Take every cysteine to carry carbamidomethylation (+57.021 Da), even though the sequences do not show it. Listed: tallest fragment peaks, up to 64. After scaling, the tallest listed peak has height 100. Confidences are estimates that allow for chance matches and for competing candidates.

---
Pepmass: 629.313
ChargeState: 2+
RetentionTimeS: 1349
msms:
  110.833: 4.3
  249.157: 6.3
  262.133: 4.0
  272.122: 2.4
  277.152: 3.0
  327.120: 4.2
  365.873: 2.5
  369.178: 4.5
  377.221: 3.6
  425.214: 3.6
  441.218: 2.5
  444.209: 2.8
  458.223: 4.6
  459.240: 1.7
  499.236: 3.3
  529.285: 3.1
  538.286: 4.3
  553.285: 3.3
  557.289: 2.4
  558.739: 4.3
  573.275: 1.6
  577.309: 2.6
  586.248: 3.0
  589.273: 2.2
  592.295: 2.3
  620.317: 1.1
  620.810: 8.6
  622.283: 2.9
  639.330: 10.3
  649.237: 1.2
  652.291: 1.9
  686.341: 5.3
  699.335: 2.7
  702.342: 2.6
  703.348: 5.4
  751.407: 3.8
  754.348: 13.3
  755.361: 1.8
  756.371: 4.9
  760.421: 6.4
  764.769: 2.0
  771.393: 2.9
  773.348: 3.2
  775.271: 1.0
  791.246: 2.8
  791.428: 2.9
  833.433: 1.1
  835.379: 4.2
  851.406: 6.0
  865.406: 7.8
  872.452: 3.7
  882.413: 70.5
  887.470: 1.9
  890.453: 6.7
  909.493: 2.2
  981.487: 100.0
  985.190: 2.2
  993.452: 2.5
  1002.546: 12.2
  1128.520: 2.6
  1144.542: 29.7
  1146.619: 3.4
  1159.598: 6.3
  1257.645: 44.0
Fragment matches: y4 at 538.29; y5 at 639.33; y6 at 754.35; y7 at 882.41; y8 at 981.49; y9 at 1144.54; b2 at 277.15; b7 at 833.43; b6-H2O at 702.34; a2 at 249.16; precursor-H2O++ at 620.32; int(QDTI) at 458.22
First choice: IYVQDTIYDK
Confidence: firm
Monoisotopic mass: 1256.6289 Da
Intensity explained: 52%
Cleavages seen: 7 of 9
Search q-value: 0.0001
Source protein: aldehyde dehydrogenase (NAD(+)) (PDIGIT_LOCUS9178, A0A9W4UKU6)
Position in protein: 305-314
Species: Periconia digitata
Precursor neutral mass: 1256.611 Da

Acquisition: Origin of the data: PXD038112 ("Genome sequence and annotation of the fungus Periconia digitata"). Sample species: Periconia digitata. Experimental condition: strain: Y3 (CNCM I-4278); material: mycelium. The peptides come from proteins digested with trypsin. Spectrometer: timsTOF Pro.